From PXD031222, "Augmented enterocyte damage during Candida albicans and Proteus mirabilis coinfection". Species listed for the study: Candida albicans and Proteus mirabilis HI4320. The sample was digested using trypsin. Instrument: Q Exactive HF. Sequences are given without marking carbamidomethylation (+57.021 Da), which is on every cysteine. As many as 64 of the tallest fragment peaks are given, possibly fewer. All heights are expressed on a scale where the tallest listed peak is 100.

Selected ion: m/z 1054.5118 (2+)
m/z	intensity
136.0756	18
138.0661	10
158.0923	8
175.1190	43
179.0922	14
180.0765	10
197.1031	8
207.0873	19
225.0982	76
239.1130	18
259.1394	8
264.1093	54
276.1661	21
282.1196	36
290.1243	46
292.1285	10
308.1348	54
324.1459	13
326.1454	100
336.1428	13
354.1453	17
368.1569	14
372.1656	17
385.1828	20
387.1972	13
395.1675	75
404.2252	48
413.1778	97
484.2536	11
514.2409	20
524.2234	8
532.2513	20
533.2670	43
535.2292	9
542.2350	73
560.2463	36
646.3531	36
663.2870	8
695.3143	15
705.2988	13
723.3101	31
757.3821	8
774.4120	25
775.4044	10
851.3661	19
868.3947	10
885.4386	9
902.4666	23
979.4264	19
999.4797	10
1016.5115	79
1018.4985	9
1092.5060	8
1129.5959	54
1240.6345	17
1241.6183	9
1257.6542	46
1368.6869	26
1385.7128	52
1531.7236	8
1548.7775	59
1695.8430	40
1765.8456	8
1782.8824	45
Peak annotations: 136.0756 imm Y, 158.0923 y1-NH3, 175.1190 y1, 197.1031 HS-CO internal, 207.0873 HS-H2O internal, 225.0982 HS internal, 239.1130 TH internal, 259.1394 y2-NH3, 276.1661 y2, 292.1285 YQ internal, 308.1348 b3-H2O, 326.1454 b3, 372.1656 HSF internal, 385.1828 a4, 387.1972 y3-NH3, 395.1675 b4-H2O, 404.2252 y3, 413.1778 b4, 484.2536 QQIN internal, 532.2513 a5, 533.2670 y4, 535.2292 HSFY internal, 542.2350 b5-H2O, 560.2463 b5, 646.3531 y5, 695.3143 a6, 705.2988 b6-H2O, 723.3101 b6, 757.3821 y6-NH3, 774.4120 y6, 851.3661 b7, 885.4386 y7-NH3, 902.4666 y7, 979.4264 b8, 999.4797 y8-NH3, 1016.5115 y8, 1092.5060 b9, 1129.5959 y9, 1240.6345 y10-NH3, 1257.6542 y10, 1368.6869 y11-NH3, 1385.7128 y11, 1548.7775 y12, 1695.8430 y13, 1765.8456 y14-NH3, 1782.8824 y14
Best hit: STHSFYQQINQQLEQTR [0.99]
Mods: none | Chemical formula: C90H138N28O31 | Theoretical neutral mass: 2107.0083 Da | Mass error: +0.4 ppm | Share of listed intensity explained: 83% | Protein's organism: Proteus mirabilis | Measured neutral mass: 2107.009 Da | Order not shown by the fragments: S1-H3